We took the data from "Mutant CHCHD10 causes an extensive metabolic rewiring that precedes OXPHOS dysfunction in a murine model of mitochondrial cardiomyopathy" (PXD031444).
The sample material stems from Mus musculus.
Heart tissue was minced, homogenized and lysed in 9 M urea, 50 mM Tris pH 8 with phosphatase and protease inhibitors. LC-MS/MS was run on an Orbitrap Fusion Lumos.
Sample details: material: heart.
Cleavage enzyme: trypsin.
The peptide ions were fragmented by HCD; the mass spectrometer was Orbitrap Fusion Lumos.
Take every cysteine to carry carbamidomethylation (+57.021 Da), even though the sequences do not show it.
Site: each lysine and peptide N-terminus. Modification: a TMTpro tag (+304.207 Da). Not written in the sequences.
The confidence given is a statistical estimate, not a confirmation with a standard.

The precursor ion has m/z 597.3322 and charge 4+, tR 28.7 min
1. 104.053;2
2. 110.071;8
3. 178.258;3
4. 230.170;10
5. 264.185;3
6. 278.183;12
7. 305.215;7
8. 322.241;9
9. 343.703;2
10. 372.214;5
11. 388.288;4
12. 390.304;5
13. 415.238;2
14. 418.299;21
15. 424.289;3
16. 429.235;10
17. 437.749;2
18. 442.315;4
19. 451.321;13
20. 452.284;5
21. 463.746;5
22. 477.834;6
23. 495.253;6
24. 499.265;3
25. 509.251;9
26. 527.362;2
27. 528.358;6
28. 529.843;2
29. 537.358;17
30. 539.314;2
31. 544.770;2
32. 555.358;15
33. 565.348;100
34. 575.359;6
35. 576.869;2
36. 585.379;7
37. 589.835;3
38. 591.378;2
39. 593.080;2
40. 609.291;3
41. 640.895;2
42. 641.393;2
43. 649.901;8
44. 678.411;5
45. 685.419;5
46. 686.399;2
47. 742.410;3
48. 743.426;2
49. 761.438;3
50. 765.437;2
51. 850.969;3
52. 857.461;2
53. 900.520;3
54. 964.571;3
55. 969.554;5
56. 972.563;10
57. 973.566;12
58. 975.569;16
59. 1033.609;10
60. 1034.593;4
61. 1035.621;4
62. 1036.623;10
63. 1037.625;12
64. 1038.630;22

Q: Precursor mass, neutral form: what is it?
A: In daltons, 2385.300, from (m/z − 1.00728) × 4.

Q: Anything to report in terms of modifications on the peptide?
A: No reportable modification.

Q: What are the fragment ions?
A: [(104.053, "Imm-M"), (110.071, "Imm-H"), (278.183, "b2(2+)"), (305.215, "intact tag"), (343.703, "b3(2+)"), (372.214, "b4(2+)"), (390.304, "a1"), (418.299, "b1"), (429.235, "b5(2+)"), (442.315, "y2(2+)"), (451.321, "y1"), (477.834, "y3(2+)"), (509.251, "b6(2+)"), (527.362, "a2"), (528.358, "y4(2+)"), (544.770, "b7(2+)"), (555.358, "b2"), (576.869, "y5-NH3(2+)"), (585.379, "y5(2+)"), (593.080, "precursor-NH3(4+)"), (609.291, "b8(2+)"), (640.895, "y6-H2O(2+)"), (641.393, "y6-NH3(2+)"), (649.901, "y6(2+)"), (685.419, "y7(2+)"), (686.399, "b3"), (743.426, "b4"), (765.437, "y8(2+)"), (850.969, "y10(2+)"), (857.461, "b5")]

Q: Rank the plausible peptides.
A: IHMGNCAENTAKK
How sure: 90%
Next best: nothing close

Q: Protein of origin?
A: Acetyl-CoA acetyltransferase, mitochondrial (Acat1, Q8QZT1), residues 188 to 200.

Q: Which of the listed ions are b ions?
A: b1, b2, b3, b4, b5, b6, b7 and b8.

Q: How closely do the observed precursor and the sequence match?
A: The expected m/z is 597.3342, making the error -3.4 ppm.